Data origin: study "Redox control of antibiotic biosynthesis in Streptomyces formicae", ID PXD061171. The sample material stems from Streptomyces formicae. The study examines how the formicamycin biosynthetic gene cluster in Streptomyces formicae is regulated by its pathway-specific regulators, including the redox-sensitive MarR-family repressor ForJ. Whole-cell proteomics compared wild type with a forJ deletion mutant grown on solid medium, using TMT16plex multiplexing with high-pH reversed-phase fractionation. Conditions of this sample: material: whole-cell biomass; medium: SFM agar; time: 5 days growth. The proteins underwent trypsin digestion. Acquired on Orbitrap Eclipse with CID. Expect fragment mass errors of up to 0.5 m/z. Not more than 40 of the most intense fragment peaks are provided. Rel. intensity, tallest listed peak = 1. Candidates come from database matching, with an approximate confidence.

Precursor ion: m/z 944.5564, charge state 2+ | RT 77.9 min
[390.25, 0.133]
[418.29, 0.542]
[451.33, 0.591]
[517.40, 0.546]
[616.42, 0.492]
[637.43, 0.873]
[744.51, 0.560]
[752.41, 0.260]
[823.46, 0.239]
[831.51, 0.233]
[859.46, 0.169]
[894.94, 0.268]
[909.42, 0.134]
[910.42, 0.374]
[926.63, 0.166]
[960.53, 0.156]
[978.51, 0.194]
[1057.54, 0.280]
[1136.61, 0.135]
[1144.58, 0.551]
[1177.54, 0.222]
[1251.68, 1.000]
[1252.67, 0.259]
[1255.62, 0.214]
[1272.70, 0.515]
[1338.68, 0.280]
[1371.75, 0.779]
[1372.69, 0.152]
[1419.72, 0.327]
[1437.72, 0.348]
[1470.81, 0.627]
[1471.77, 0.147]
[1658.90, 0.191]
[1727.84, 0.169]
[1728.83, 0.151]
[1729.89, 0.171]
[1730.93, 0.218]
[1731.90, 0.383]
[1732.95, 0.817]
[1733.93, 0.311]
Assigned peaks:
- 1251.68: b9
- 637.43: y3
- 1371.75: y10
- 1470.81: y11
- 451.33: y1
- 744.51: b4
- 1144.58: y8
- 517.40: b2
- 418.29: b1
- 1272.70: y9
- 616.42: b3
- 910.42: y6
- 1437.72: b11
- 1419.72: b11-H2O
- 1057.54: y7
- 1338.68: b10
- 752.41: y4
- 1252.67: b9 isotope
- 823.46: y5
- 831.51: b5
- 1255.62: y9-NH3
- 978.51: b6
- 960.53: b6-H2O
- 1372.69: y10 isotope
- 1471.77: y11 isotope
- 1136.61: b8
- 390.25: a1
Best candidate: (+304.21)-LVVQSFSADSVK(+304.21) (0.99)
Elemental formula: C73[13C]14H144N16[15N]4O25
Calculated mass: 1887.0963 Da
Bonds covered: 11 of 11
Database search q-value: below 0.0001
Protein match: Glycerophosphoryl diester phosphodiesterase (KY5_1899, A0A291Q610)
Position in protein: 190-201
Precursor neutral mass: 1887.098 Da
Order not fixed by the main ion series: none